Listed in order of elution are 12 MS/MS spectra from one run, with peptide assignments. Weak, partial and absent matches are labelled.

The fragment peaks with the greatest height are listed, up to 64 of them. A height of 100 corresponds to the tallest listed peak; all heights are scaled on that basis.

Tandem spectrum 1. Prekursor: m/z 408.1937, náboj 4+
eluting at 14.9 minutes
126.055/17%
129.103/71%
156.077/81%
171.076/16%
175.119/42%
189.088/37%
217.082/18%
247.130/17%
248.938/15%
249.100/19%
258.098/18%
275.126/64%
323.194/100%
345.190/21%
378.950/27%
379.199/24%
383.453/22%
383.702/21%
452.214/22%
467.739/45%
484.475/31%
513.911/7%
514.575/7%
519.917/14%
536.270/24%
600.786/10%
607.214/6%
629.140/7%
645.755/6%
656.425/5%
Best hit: not identified

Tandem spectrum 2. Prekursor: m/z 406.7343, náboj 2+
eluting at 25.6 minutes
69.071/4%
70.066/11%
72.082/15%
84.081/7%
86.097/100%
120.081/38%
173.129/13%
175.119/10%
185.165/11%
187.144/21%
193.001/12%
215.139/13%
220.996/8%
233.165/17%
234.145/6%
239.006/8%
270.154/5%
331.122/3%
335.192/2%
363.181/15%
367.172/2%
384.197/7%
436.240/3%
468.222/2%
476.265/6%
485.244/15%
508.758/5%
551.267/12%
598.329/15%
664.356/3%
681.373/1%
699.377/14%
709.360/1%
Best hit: ITQHVSK [0.25]
Peaks accounted for:
69.071/4% <n/a>
70.066/11% <n/a>
72.082/15% <immonium V>
84.081/7% <immonium K-NH3>
86.097/100% <immonium L/I>
120.081/38% <n/a>
173.129/13% <n/a>
175.119/10% <n/a>
185.165/11% <n/a>
187.144/21% <a2>
193.001/12% <n/a>
215.139/13% <b2>
220.996/8% <n/a>
233.165/17% <n/a>
234.145/6% <y2>
239.006/8% <n/a>
270.154/5% <n/a>
331.122/3% <n/a>
335.192/2% <n/a>
363.181/15% <n/a>
367.172/2% <internal TQH>
384.197/7% <n/a>
436.240/3% <n/a>
468.222/2% <n/a>
476.265/6% <n/a>
485.244/15% <n/a>
508.758/5% <n/a>
551.267/12% <n/a>
598.329/15% <y5>
664.356/3% <n/a>
681.373/1% <y6-H2O>
699.377/14% <y6>
709.360/1% <n/a>

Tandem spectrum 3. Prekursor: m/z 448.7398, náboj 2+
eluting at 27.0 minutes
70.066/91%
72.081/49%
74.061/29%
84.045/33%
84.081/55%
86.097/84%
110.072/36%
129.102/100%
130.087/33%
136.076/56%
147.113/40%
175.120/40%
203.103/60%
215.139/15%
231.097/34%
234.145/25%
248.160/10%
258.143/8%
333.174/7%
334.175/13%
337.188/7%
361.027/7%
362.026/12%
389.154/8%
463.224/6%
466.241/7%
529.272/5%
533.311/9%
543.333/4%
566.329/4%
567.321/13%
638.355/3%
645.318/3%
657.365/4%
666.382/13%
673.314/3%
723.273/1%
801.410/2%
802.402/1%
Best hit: TEVAYVSK [0.65]
Peaks accounted for:
70.066/91% <n/a>
72.081/49% <immonium V>
74.061/29% <a1>
84.045/33% <immonium E-H2O>
84.081/55% <immonium K-NH3>
86.097/84% <n/a>
110.072/36% <n/a>
129.102/100% <y1-H2O>
130.087/33% <y1-NH3>
136.076/56% <immonium Y>
147.113/40% <y1>
175.120/40% <n/a>
203.103/60% <a2>
215.139/15% <n/a>
231.097/34% <b2>
234.145/25% <y2>
248.160/10% <n/a>
258.143/8% <n/a>
333.174/7% <n/a>
334.175/13% <internal VAY>
337.188/7% <n/a>
361.027/7% <n/a>
362.026/12% <n/a>
389.154/8% <n/a>
463.224/6% <n/a>
466.241/7% <n/a>
529.272/5% <n/a>
533.311/9% <n/a>
543.333/4% <n/a>
566.329/4% <n/a>
567.321/13% <n/a>
638.355/3% <n/a>
645.318/3% <b6-H2O>
657.365/4% <n/a>
666.382/13% <y6>
673.314/3% <n/a>
723.273/1% <n/a>
801.410/2% <n/a>
802.402/1% <n/a>

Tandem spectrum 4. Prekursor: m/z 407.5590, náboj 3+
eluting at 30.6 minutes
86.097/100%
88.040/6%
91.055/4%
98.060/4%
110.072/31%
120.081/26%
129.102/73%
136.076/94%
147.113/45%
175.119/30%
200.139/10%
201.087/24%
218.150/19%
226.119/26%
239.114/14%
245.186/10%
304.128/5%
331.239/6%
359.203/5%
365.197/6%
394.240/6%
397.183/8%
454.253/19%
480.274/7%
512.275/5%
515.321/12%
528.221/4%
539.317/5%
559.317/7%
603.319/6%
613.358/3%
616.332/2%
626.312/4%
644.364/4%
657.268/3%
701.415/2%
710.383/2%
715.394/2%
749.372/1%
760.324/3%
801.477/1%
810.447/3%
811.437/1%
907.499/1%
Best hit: AELPGTHPLASK [0.70]
Peaks accounted for:
86.097/100% <immonium L/I>
88.040/6% <n/a>
91.055/4% <n/a>
98.060/4% <n/a>
110.072/31% <immonium H>
120.081/26% <n/a>
129.102/73% <y1-H2O>
136.076/94% <n/a>
147.113/45% <y1>
175.119/30% <n/a>
200.139/10% <n/a>
201.087/24% <b2>
218.150/19% <n/a>
226.119/26% <n/a>
239.114/14% <n/a>
245.186/10% <n/a>
304.128/5% <n/a>
331.239/6% <n/a>
359.203/5% <n/a>
365.197/6% <n/a>
394.240/6% <n/a>
397.183/8% <n/a>
454.253/19% <y9(2+)>
480.274/7% <n/a>
512.275/5% <n/a>
515.321/12% <y5>
528.221/4% <n/a>
539.317/5% <n/a>
559.317/7% <n/a>
603.319/6% <n/a>
613.358/3% <n/a>
616.332/2% <n/a>
626.312/4% <n/a>
644.364/4% <n/a>
657.268/3% <n/a>
701.415/2% <n/a>
710.383/2% <n/a>
715.394/2% <n/a>
749.372/1% <n/a>
760.324/3% <n/a>
801.477/1% <n/a>
810.447/3% <y8>
811.437/1% <n/a>
907.499/1% <y9>

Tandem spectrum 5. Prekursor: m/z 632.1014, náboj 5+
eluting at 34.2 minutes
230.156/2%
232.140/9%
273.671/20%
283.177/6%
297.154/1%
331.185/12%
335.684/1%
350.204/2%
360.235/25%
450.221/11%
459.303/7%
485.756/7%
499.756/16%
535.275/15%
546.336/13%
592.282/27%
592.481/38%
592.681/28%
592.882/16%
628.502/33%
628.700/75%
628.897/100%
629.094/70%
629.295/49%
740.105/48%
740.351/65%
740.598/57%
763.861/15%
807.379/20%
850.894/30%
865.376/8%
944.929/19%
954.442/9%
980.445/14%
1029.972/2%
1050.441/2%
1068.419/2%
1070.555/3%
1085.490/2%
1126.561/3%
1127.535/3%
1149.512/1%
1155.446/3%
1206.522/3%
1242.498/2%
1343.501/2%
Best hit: no reliable match

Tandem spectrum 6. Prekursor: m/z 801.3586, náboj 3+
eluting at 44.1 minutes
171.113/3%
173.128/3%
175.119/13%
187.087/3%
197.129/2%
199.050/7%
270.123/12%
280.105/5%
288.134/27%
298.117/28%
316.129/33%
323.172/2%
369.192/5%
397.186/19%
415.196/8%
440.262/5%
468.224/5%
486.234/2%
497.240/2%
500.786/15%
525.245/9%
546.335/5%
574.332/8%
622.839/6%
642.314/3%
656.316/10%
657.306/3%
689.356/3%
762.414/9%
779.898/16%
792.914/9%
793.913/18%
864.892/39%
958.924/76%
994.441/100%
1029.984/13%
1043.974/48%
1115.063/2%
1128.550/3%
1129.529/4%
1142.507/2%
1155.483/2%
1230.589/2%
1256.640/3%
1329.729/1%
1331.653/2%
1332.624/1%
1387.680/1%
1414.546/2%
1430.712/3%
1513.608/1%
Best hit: unidentified

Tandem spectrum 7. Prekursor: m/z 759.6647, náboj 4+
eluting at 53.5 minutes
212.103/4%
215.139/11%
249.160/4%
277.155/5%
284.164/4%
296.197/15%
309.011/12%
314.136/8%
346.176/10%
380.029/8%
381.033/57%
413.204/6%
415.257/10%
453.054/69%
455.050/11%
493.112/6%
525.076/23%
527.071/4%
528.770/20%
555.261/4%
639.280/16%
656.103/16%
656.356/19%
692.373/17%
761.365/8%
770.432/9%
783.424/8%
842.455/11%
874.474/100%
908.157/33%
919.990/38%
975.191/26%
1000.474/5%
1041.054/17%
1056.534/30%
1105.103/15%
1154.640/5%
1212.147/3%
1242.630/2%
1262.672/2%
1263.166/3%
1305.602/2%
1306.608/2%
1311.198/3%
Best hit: unassigned

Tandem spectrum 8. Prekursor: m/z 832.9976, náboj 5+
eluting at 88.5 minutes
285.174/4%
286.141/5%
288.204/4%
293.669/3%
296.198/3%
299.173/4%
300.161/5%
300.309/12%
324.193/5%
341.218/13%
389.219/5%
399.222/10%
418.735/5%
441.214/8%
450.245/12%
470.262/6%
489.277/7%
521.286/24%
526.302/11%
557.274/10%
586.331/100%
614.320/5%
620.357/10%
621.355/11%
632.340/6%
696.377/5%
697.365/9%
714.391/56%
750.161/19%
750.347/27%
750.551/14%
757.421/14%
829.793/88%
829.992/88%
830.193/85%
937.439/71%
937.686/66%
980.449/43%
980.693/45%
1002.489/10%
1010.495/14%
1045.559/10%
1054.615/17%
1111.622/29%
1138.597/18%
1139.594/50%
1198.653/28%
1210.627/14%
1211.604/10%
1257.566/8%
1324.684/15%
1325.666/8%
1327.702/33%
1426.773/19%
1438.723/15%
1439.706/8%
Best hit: unknown

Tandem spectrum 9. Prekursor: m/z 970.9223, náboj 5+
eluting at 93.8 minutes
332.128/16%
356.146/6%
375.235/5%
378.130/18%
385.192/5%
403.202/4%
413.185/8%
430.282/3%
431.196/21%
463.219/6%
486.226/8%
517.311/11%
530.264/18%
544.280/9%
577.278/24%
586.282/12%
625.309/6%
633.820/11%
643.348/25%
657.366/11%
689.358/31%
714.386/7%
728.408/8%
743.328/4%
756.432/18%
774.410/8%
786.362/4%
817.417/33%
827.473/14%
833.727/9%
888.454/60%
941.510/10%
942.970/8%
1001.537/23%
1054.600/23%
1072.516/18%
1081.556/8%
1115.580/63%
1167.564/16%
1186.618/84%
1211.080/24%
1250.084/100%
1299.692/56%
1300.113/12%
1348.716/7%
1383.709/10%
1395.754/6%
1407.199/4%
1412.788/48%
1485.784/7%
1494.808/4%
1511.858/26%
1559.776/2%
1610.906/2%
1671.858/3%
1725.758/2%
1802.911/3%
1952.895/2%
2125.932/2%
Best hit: no confident match
A peptide near this m/z would explain some peaks: EMAVVLLANLAQGDSLAAR (2+, m/z 971.53): b3 at 332.13; b4 at 431.20; y5 at 517.31; b5 at 530.26; b6 at 643.35; y7 at 689.36; b7 at 756.43; y8 at 817.42; b8 at 827.47; y9 at 888.45; b9 at 941.51; y10 at 1001.54; b10 at 1054.60; y11 at 1115.58; y12 at 1186.62; y14 at 1412.79; y15 at 1511.86

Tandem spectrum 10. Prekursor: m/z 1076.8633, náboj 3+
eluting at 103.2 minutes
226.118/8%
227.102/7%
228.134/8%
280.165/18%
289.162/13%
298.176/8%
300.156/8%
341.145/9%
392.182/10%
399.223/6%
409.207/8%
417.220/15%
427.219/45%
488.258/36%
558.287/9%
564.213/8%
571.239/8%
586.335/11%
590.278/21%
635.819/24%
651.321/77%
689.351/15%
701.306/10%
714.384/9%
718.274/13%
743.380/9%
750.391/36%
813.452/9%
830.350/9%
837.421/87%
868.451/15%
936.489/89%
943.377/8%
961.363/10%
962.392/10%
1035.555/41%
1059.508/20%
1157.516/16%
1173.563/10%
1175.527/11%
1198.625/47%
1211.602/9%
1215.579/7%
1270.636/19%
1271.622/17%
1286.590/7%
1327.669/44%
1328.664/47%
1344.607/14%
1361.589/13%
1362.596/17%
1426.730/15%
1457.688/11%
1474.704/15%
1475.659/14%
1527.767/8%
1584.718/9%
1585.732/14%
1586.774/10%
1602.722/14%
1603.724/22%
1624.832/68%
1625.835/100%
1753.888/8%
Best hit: no peptide assigned

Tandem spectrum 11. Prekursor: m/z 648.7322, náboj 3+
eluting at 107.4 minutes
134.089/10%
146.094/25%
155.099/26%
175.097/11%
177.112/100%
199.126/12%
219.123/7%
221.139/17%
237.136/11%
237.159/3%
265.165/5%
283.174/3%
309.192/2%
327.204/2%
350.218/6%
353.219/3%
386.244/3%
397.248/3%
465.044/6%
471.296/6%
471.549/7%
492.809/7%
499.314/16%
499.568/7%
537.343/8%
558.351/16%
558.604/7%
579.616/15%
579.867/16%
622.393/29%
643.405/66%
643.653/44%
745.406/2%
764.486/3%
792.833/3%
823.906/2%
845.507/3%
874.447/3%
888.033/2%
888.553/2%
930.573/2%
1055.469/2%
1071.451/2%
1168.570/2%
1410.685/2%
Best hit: unidentified

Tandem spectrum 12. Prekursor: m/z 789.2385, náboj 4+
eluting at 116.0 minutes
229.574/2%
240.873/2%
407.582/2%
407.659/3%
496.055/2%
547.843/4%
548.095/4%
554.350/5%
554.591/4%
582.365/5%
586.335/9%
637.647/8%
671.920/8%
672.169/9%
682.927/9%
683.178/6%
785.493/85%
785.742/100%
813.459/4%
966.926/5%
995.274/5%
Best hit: unidentified

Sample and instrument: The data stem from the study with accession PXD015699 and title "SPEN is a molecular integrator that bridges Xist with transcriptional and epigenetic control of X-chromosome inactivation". Sample source (organism): Mus musculus. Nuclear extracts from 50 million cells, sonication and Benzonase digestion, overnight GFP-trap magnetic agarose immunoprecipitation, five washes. Sample details: material: nuclear extract; extract: GFP-trap immunoprecipitate. Protease: trypsin. Recorded with HCD fragmentation (instrument: Q Exactive HF-X).